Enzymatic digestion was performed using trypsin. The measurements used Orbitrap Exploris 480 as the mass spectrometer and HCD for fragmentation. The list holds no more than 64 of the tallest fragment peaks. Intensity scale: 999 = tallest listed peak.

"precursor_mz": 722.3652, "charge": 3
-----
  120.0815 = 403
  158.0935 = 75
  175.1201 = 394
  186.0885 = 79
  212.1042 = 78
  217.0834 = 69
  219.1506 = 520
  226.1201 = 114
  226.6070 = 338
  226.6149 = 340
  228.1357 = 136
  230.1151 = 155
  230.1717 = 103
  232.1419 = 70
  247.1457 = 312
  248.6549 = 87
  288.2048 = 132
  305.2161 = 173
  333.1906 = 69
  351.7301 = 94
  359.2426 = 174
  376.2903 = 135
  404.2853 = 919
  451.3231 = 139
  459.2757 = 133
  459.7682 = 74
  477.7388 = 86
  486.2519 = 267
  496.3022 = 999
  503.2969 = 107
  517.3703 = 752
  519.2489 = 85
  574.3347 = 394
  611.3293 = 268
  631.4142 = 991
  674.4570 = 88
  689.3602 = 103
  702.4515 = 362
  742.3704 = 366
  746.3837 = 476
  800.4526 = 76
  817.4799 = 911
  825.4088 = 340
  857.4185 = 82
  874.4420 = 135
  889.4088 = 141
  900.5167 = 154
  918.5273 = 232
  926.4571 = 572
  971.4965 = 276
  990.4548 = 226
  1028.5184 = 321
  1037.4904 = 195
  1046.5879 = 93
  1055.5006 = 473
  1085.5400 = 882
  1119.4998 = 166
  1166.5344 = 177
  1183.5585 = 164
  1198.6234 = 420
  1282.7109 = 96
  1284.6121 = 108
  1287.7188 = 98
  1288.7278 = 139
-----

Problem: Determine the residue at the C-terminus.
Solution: Arginine (R).

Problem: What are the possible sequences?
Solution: (+304.21)-VLNADTQETM(+15.99)MDHALR
Estimated probability: 95%

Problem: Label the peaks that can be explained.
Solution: y1 175.1201, y2 288.2048, y3 359.2426, y4 496.3022, y4^2 248.6549, y5 611.3293, y6 742.3704, y7 889.4088, y8 990.4548, y9 1119.4998, b1 404.2853, b2 517.3703, b3 631.4142, b4 702.4515, b5 817.4799, b6 918.5273, b7 1046.5879, y1-NH3 158.0935, y7-CH4SO 825.4088, y8-CH4SO 926.4571, y9-CH4SO 1055.5006, y10-CH4SO 1183.5585, y11-CH4SO 1284.6121, b5-NH3 800.4526, b6-H2O 900.5167, a1 376.2903, a4 674.4570, internal-NA 186.0885, internal-TQ-H2O 212.1042, internal-DT 217.0834, internal-LN 228.1357, internal-TQ 230.1151, intact tag 305.2161